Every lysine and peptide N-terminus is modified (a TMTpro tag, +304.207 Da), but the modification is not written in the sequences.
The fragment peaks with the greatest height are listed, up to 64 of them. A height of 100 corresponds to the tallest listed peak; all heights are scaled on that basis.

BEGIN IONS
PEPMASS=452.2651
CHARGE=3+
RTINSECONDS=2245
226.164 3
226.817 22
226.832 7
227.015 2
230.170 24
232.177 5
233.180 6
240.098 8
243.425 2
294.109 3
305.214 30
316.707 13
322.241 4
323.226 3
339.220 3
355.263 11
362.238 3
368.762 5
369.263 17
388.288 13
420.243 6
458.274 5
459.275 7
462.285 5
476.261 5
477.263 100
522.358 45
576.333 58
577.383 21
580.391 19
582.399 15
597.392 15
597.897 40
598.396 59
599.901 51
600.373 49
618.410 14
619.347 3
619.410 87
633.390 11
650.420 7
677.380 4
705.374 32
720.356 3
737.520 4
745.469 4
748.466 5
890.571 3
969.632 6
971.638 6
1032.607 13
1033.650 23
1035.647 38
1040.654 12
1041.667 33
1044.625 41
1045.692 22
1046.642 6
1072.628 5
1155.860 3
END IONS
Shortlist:
1. GDVEQAK, probability 0.98
Elemental formula: C46[13C]14H101N11[15N]4O19
Calculated monoisotopic mass: 1353.7749 Da
Precursor error: -1.1 ppm
Matched intensity: 27%
Bonds covered: 6 of 6
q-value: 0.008
Species: Bdellovibrio bacteriovorus
Fragment annotation: 226.164 y1++; 305.214 intact tag; 362.238 b1; 477.263 b2; 522.358 y2; 576.333 b3; 633.390 y3-NH3; 650.420 y3; 677.380 a4; 705.374 b4

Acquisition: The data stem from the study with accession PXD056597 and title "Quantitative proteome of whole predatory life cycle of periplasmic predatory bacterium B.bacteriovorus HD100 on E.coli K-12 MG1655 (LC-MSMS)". Source organism: Bdellovibrio bacteriovorus HD100. Recorded for this sample: strain: HD100 and K-12 MG1655; material: cell pellet; genotype: wild type; medium: Ca/HEPES buffer. Cleavage enzyme: trypsin. Spectra were acquired on Orbitrap Fusion Lumos.